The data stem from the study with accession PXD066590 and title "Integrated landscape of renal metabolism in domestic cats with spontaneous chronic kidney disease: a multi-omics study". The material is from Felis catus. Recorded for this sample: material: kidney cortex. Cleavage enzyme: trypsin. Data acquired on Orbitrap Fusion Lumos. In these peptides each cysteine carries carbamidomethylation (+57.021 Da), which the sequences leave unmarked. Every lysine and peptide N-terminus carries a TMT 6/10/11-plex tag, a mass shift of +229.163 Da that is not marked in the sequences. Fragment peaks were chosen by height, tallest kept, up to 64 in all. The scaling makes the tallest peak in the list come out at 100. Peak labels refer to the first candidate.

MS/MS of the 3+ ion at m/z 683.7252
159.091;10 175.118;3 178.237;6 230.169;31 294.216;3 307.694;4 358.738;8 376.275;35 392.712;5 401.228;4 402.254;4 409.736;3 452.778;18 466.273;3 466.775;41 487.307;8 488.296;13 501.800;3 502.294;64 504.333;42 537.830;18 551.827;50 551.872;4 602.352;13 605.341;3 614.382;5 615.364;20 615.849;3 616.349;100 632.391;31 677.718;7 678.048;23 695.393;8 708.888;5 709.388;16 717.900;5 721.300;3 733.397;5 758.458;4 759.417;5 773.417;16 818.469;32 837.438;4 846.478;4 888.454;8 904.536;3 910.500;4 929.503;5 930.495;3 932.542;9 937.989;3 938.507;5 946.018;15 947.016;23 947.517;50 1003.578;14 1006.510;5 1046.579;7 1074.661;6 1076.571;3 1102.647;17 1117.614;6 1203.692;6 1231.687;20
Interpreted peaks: 376.275 is y1 +K; 504.333 is y2 +Q; 632.391 is y3 +Q; 818.469 is y4 +W; 409.736 is y4 2+; 947.517 is y5 +E; 1046.579 is y6 +V; 1117.614 is y7 +A; 294.216 is b1 2+ +K; 358.738 is b2 2+ +E; 402.254 is b3 2+ +S; 932.542 is b4 +E; 466.775 is b4 2+; 1003.578 is b5 +A; 502.294 is b5 2+; 1102.647 is b6 +V; 551.827 is b6 2+; 1231.687 is b7 +E; 616.349 is b7 2+; 709.388 is b8 2+ +W; 773.417 is b9 2+ +Q; 837.438 is b10 2+ +Q; 487.307 is y2-NH3; 614.382 is y3-H2O; 615.364 is y3-NH3; 401.228 is y4-NH3 2+; 929.503 is y5-H2O; 1203.692 is a7; 677.718 is parent-H2O 3+; 678.048 is parent-NH3 3+; 159.091 is W immonium; 230.169 is whole tag
Possible peptides:
- KESEAVEWQQK, high, 99%
Modified residues: only the fixed ones
Molecular formula: C83[13C]12H152N19[15N]3O27
Monoisotopic mass: 2048.1511 Da
Error: +1.3 ppm
Bond coverage: 10 of 10
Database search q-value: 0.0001
Protein: FERM domain-containing protein (MSN, A0ABI7X2K5)
Location: 514-524
Species: Felis catus